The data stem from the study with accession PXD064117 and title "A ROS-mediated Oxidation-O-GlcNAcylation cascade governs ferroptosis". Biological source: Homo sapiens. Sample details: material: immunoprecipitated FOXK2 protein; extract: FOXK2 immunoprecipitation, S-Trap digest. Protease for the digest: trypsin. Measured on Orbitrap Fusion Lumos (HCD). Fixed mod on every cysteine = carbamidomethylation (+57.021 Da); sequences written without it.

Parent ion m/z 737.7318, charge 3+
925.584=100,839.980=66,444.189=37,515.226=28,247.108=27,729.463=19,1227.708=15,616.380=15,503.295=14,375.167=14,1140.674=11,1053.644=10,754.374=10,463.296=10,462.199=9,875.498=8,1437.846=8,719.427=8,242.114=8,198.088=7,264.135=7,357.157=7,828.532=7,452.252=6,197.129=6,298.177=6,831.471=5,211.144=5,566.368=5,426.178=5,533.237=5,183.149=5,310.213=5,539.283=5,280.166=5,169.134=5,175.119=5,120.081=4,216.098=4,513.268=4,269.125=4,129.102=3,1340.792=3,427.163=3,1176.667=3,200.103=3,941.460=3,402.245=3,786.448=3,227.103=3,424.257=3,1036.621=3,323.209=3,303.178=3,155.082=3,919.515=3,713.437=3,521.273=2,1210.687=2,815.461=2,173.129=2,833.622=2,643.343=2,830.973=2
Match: (+27.99)-FAQSAPGSPLSSQPVLITVQR
Est. probability: 85%
Elemental formula: C98H159N27O31; Precursor mass error: +1.8 ppm; Intensity explained: 88%; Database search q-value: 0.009
Ions assigned: immonium F = 120.081; int PG = 155.082; int PV-CO = 169.134; y1+ = 175.119; int PL-CO = 183.149; int PV = 197.129; int QS-H2O = 198.088; int AQ = 200.103; int PL = 211.144; int QS = 216.098; int PGS = 242.114; b2+ = 247.108; int SPL-H2O = 280.166; int SPL = 298.177; y2+ = 303.178; int PVL = 310.213; b3-H2O+ = 357.157; b3+ = 375.167; y3+ = 402.245; b4-H2O+ = 444.189; int PGSPL = 452.252; b4+ = 462.199; y8++ = 463.296; y4+ = 503.295; int PLSSQ = 513.268; b5-H2O+ = 515.226; b5+ = 533.237; int PGSPLS = 539.283; y5+ = 616.380; y13++ = 719.427; y6+ = 729.463; y7+ = 828.532; y16-H2O++ = 830.973; y16-NH3++ = 831.471; y16++ = 839.980; y17++ = 875.498; y8+ = 925.584; y9-NH3+ = 1036.621; y9+ = 1053.644; y10+ = 1140.674; y11-NH3+ = 1210.687; y11+ = 1227.708; y12+ = 1340.792; y13+ = 1437.846